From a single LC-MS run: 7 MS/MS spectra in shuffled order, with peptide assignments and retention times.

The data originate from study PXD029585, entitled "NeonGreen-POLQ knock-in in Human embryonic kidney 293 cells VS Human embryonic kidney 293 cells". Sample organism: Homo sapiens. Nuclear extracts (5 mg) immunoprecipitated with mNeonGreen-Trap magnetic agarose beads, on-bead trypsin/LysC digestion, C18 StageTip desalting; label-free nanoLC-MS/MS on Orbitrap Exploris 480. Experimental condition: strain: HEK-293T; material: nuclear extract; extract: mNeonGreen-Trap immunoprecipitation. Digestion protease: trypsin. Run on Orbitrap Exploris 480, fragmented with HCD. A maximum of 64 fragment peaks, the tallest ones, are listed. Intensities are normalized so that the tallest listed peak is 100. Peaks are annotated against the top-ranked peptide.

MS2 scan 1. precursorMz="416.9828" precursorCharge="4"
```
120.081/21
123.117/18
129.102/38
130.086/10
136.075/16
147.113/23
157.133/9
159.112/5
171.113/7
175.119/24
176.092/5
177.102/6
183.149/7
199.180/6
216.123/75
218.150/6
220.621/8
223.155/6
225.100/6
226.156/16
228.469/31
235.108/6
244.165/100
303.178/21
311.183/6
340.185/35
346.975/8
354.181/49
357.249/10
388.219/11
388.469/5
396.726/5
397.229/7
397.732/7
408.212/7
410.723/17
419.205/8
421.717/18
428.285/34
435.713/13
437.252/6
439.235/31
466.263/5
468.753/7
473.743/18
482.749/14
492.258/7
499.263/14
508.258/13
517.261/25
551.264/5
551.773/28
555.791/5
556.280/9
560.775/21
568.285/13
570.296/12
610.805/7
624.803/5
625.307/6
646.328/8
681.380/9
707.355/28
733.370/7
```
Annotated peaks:
| m/z | ion |
|---|---|
| 147.11 | y1 |
| 244.17 | y2 |
| 357.25 | y3 |
| 428.29 | y4 |
| 499.26 | b5 |
| 570.30 | b6 |
| 707.36 | b7 |
| 354.18 | b7 2+ |
| 410.72 | b8 2+ |
| 439.24 | b9 2+ |
| 482.75 | b10 2+ |
| 130.09 | y1-NH3 |
| 226.16 | y2-H2O |
| 473.74 | b10-H2O 2+ |
| 517.26 | b11-H2O 2+ |
| 560.78 | b12-H2O 2+ |
| 610.81 | b13-NH3 2+ |
| 646.33 | b14-NH3 2+ |
| 129.10 | a2 |
| 171.11 | internal LG |
Possible sequences:
1. VGRADAHLGSSSVALPK	0.99
Elution time: 35.8 minutes

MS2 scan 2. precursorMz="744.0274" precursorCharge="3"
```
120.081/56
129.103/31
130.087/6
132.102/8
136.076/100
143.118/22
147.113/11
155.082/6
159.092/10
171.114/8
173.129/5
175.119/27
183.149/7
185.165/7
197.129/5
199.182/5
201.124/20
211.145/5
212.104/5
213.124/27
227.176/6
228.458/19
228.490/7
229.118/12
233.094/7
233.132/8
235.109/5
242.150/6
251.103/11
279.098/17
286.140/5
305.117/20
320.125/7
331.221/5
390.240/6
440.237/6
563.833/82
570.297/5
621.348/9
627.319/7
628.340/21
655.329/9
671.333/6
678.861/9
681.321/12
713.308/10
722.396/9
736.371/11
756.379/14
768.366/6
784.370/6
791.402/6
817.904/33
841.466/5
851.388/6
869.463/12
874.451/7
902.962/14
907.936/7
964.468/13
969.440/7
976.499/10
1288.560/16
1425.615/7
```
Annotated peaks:
| m/z | ion |
|---|---|
| 175.12 | y1 |
| 331.22 | y2 |
| 563.83 | y9 2+ |
| 621.35 | y10 2+ |
| 678.86 | y11 2+ |
| 736.37 | y12 2+ |
| 817.90 | y13 2+ |
| 874.45 | y14 2+ |
| 902.96 | y15 2+ |
| 976.50 | y16 2+ |
| 279.10 | b2 |
| 251.10 | a2 |
| 143.12 | internal GI-CO |
| 171.11 | internal GI |
| 199.18 | internal II-CO |
| 227.18 | internal II |
| 320.13 | internal DFG |
| 120.08 | F immonium |
| 136.08 | Y immonium |
Possible sequences:
1. YDFGIYDDDPEIITLERR	0.99
Elution time: 78.2 minutes

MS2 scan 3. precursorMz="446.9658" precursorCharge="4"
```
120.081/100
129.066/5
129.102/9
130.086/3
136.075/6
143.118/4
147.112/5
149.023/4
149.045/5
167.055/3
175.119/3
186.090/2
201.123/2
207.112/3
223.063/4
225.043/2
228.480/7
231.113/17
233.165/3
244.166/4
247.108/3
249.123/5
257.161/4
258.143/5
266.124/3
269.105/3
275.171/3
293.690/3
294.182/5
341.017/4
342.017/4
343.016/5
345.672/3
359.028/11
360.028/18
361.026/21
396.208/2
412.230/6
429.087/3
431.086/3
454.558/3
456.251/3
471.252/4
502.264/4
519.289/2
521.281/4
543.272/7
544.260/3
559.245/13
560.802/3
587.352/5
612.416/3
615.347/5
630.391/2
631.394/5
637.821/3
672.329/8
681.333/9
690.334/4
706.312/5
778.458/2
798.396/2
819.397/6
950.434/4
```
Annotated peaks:
| m/z | ion |
|---|---|
| 147.11 | y1 |
| 275.17 | y2 |
| 412.23 | y3 |
| 543.27 | y4 |
| 690.33 | y5 |
| 345.67 | y5 2+ |
| 637.82 | y10 2+ |
| 681.33 | y11 2+ |
| 454.56 | y11 3+ |
| 129.10 | y1-H2O |
| 130.09 | y1-NH3 |
| 257.16 | y2-H2O |
| 258.14 | y2-NH3 |
| 672.33 | y11-H2O 2+ |
| 819.40 | y13-H2O 2+ |
| 249.12 | a2 |
| 266.12 | internal HQ |
| 269.11 | internal MH |
| 120.08 | F immonium |
Possible sequences:
1. EFFSERADLFMHQK	0.99
Elution time: 57.5 minutes

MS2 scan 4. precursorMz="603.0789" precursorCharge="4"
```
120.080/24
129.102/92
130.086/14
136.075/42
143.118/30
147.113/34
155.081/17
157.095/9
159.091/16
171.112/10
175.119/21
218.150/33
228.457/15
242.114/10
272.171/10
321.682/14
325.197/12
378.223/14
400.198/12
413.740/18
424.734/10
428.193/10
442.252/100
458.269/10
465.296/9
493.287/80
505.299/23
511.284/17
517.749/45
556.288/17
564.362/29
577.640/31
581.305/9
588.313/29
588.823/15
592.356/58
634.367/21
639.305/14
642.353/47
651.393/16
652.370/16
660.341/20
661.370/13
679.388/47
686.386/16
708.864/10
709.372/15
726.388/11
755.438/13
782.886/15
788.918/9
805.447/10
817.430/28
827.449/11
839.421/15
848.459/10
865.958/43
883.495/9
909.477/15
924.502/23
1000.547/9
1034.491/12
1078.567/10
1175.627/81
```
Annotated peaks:
| m/z | ion |
|---|---|
| 147.11 | y1 |
| 827.45 | y7 |
| 924.50 | y8 |
| 511.28 | y9 2+ |
| 1078.57 | y10 |
| 1175.63 | y11 |
| 588.31 | y11 2+ |
| 652.37 | y12 2+ |
| 788.92 | y14 2+ |
| 817.43 | y15 2+ |
| 865.96 | y16 2+ |
| 577.64 | y16 3+ |
| 909.48 | y17 2+ |
| 325.20 | b3 |
| 493.29 | b5 |
| 592.36 | b6 |
| 679.39 | b7 |
| 129.10 | y1-H2O |
| 130.09 | y1-NH3 |
| 661.37 | b7-H2O |
| 564.36 | a6 |
| 651.39 | a7 |
| 242.11 | internal SPG |
| 428.19 | internal PGSW |
| 556.29 | internal PGSWK |
| 159.09 | W immonium |
Possible sequences:
1. RPAPAVSPGSWKPGPPGSPRPWK	0.99
Elution time: 43.5 minutes

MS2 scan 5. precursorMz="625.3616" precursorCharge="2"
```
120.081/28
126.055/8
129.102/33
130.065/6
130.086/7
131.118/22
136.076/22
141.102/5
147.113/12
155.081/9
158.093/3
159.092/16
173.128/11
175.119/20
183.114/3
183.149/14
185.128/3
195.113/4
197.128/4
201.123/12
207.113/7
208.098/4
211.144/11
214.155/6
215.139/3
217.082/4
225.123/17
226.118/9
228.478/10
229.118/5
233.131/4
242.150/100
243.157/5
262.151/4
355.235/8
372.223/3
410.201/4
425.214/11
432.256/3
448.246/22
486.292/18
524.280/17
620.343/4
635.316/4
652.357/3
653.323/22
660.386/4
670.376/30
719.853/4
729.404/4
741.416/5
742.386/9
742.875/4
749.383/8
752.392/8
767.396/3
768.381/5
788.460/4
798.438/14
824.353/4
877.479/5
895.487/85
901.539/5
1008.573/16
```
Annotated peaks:
| m/z | ion |
|---|---|
| 147.11 | y1 |
| 486.29 | y4 |
| 670.38 | y6 |
| 741.42 | y7 |
| 798.44 | y8 |
| 895.49 | y9 |
| 448.25 | y9 2+ |
| 1008.57 | y10 |
| 242.15 | b2 |
| 355.24 | b3 |
| 129.10 | y1-H2O |
| 130.09 | y1-NH3 |
| 877.48 | y9-H2O |
| 225.12 | b2-NH3 |
| 214.16 | a2 |
| 155.08 | internal PG |
| 183.15 | internal LP-CO |
| 211.14 | internal LP |
| 226.12 | internal PGA |
| 410.20 | internal PGAPS |
Possible sequences:
1. LQLPGAPSPLEK	0.99
Elution time: 59.1 minutes

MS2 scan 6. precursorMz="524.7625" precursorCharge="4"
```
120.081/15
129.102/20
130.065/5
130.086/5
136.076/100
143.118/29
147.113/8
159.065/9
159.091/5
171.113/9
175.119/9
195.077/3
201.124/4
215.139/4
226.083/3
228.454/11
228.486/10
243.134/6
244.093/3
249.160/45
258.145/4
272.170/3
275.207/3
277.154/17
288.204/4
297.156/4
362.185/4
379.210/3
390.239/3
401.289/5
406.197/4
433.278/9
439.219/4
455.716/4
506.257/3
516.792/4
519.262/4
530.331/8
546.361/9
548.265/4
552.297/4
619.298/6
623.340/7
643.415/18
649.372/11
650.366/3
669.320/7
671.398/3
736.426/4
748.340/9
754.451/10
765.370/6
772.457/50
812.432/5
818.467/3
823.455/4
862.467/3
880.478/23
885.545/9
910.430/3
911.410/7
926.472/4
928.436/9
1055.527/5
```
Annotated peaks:
| m/z | ion |
|---|---|
| 147.11 | y1 |
| 275.21 | y2 |
| 433.28 | y4 |
| 546.36 | y5 |
| 649.37 | y6 |
| 812.43 | y7 |
| 926.47 | y8 |
| 1055.53 | y9 |
| 379.21 | b3 |
| 765.37 | b6 |
| 928.44 | b7 |
| 911.41 | b15 2+ |
| 129.10 | y1-H2O |
| 130.09 | y1-NH3 |
| 519.26 | y9-H2O 2+ |
| 362.19 | b3-NH3 |
| 548.27 | b4-NH3 |
| 619.30 | b5-NH3 |
| 748.34 | b6-NH3 |
| 910.43 | b7-H2O |
| 455.72 | b7-H2O 2+ |
| 406.20 | internal EYI |
| 136.08 | Y immonium |
| 159.09 | W immonium |
Possible sequences:
1. QLHWAEYIENYCLGTKK	0.99
Elution time: 73.4 minutes

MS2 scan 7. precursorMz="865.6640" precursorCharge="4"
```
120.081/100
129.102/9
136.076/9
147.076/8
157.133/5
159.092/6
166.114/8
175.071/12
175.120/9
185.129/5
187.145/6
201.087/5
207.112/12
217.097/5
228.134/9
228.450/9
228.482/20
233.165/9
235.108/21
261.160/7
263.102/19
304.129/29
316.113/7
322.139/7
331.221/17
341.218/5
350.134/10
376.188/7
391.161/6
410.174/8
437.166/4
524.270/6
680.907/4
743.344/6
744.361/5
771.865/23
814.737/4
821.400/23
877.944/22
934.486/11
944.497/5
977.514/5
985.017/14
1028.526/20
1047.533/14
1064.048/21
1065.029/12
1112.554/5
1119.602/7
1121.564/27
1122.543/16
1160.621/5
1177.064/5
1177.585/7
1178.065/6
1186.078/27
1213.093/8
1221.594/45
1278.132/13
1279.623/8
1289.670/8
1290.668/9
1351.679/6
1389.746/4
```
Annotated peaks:
| m/z | ion |
|---|---|
| 175.12 | y1 |
| 331.22 | y2 |
| 166.11 | y2 2+ |
| 1047.53 | y9 |
| 524.27 | y9 2+ |
| 743.34 | y12 2+ |
| 771.87 | y13 2+ |
| 821.40 | y14 2+ |
| 877.94 | y15 2+ |
| 934.49 | y16 2+ |
| 985.02 | y17 2+ |
| 1028.53 | y18 2+ |
| 1064.05 | y19 2+ |
| 1121.56 | y20 2+ |
| 1186.08 | y21 2+ |
| 1221.59 | y22 2+ |
| 814.74 | y22 3+ |
| 1278.13 | y23 2+ |
| 1351.68 | y24 2+ |
| 175.07 | b2 |
| 322.14 | b3 |
| 1112.55 | y20-H2O 2+ |
| 1177.06 | y21-H2O 2+ |
| 1177.59 | y21-NH3 2+ |
| 1213.09 | y22-NH3 2+ |
| 304.13 | b3-H2O |
| 391.16 | b4-H2O |
| 147.08 | a2 |
| 157.13 | internal LA-CO |
| 185.13 | internal LA |
| 201.09 | internal AE |
| 207.11 | internal SF-CO |
| 217.10 | internal SF-H2O |
| 233.17 | internal FL-CO |
| 235.11 | internal SF |
| 261.16 | internal FL |
| 263.10 | internal FD |
| 316.11 | internal AED |
| 350.13 | internal SFD |
| 376.19 | internal DFL |
| 410.17 | internal FDF |
| 437.17 | internal SSFD |
| 120.08 | F immonium |
| 159.09 | W immonium |
Possible sequences:
1. SSFSSFDFLAEDASTLIVGHWDGNMSLVDRR	0.99
Elution time: 100.6 minutes